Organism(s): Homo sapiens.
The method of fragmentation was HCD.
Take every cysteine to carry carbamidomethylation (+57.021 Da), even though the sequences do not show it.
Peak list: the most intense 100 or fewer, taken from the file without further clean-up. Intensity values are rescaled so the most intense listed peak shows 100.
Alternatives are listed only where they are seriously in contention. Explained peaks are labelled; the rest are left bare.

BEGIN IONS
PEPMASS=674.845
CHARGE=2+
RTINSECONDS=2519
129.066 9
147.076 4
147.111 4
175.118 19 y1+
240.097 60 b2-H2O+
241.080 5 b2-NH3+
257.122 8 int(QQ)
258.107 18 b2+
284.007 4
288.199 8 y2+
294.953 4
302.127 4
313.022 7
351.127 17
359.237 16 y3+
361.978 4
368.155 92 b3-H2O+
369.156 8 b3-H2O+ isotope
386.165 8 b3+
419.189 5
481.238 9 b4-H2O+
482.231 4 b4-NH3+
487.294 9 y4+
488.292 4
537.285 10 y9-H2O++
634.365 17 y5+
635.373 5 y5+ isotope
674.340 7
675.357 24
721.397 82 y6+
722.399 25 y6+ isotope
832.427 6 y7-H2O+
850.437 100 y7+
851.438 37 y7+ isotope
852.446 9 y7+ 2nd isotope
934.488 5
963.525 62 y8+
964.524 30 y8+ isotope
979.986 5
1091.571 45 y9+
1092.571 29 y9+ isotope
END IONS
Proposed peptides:
  Q(+0.98)QQLESFQALR (probable, 95%)
Formula: C58H93N17O20; Matched intensity: 87%; Bond coverage: 9 of 10; Protein match: Coiled-coil domain-containing protein 110 (CCDC110, Q8TBZ0); Protein's organism: Homo sapiens; Residues the ladder does not order: Q1-Q2